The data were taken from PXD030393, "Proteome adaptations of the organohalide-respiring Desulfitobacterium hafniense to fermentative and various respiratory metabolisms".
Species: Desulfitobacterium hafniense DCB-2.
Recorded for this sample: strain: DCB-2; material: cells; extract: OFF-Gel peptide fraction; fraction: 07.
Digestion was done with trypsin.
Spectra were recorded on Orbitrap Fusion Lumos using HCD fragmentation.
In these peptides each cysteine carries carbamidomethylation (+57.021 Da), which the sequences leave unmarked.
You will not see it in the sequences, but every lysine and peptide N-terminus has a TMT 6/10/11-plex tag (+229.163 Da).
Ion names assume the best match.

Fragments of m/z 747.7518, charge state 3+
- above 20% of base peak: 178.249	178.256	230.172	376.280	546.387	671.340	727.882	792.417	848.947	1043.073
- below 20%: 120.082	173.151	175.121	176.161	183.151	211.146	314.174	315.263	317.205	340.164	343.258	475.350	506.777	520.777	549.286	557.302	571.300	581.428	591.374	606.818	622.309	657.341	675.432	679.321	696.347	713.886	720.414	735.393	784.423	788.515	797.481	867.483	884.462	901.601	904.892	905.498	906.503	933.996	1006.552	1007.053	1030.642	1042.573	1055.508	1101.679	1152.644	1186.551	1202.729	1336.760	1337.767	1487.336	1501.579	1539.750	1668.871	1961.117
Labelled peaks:
mz,ion
230.17,cleaved tag
376.28,y1
792.42,b5
867.48,y5
622.31,b3
906.50,b6 isotope
317.21,b1
905.50,b6
591.37,y3
120.08,Imm-F
720.41,y4
735.39,b4
1006.55,b7
Call: SSW(+31.99)IGLTGTPIFETNK, 90%
Formula: C96[13C]8H163N21[15N]2O31; Calculated mass: 2240.2094 Da; Bond coverage: 10 of 15; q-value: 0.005; Protein: Type I restriction enzyme endonuclease subunit (Dhaf_3955, B8FSI0); Location: 434-449; Protein's organism: Desulfitobacterium hafniense